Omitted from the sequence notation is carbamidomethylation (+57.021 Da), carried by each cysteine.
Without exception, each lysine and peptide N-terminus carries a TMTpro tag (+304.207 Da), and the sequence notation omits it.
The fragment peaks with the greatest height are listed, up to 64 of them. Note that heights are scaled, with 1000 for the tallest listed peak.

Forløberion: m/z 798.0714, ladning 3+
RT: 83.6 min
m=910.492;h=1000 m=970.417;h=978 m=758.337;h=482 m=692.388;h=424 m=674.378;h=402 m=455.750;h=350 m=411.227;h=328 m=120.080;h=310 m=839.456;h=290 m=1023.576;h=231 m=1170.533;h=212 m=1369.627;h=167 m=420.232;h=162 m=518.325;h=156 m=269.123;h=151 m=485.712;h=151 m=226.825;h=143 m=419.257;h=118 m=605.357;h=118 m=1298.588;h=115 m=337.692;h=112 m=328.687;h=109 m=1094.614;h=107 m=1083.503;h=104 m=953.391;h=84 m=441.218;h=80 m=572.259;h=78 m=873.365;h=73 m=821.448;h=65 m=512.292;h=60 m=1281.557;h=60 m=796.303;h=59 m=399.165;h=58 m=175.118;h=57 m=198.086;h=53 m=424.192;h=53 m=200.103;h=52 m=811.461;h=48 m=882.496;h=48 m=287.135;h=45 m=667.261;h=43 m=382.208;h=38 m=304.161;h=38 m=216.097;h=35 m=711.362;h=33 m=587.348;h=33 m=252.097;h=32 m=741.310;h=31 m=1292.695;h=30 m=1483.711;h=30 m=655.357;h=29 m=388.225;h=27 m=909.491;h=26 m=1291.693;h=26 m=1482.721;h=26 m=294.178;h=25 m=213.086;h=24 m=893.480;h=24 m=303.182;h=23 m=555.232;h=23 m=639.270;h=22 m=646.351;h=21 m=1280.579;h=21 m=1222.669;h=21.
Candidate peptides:
1. NVSSFAIAQSIPDWMHER (prob. 99%)
Formula: C100[13C]7H163N27[15N]2O31S
Calculated monoisotopic mass: 2391.1966 Da
Precursor error: -1.8 ppm
Cleavages seen: 17 of 17
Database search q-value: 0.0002
Protein match: Putative sun protein (sun, Q6MNX6)
Organism: Bdellovibrio bacteriovorus
Neutral mass: 2391.192 Da
Residues the ladder does not order: none
Peak annotations: 175.118 -> y1, 304.161 -> y2, 441.218 -> y3, 572.259 -> y4, 758.337 -> y5, 873.365 -> y6, 970.417 -> y7, 485.712 -> y7^2, 1083.503 -> y8, 1170.533 -> y9, 1298.588 -> y10, 1369.627 -> y11, 1482.721 -> y12, 419.257 -> b1, 518.325 -> b2, 605.357 -> b3, 692.388 -> b4, 839.456 -> b5, 910.492 -> b6, 1023.576 -> b7, 1094.614 -> b8, 1222.669 -> b9, 287.135 -> y2-NH3, 424.192 -> y3-NH3, 555.232 -> y4-NH3, 741.310 -> y5-NH3, 953.391 -> y7-NH3, 1280.579 -> y10-H2O, 1281.557 -> y10-NH3, 587.348 -> b3-H2O, 674.378 -> b4-H2O, 821.448 -> b5-H2O, 1291.693 -> b10-H2O, 811.461 -> a5, 882.496 -> a6, 198.086 -> QS-H2O internal, 200.103 -> AQ internal, 213.086 -> PD internal, 216.097 -> QS internal, 399.165 -> PDW internal, 667.261 -> PDWMH internal, 796.303 -> PDWMHE internal, 120.080 -> Imm-F, 1292.695 -> b10-H2O+i

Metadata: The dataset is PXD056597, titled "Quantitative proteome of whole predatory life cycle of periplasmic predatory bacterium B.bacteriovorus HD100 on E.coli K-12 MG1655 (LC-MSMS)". Organism of origin: Bdellovibrio bacteriovorus HD100. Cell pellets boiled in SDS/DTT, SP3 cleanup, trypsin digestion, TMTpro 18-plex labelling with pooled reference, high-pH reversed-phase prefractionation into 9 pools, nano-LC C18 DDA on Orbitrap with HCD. The sample: strain: HD100 and K-12 MG1655; material: cell pellet; genotype: wild type; medium: Ca/HEPES buffer. The enzyme used for digestion was trypsin. Measured on Orbitrap Fusion Lumos.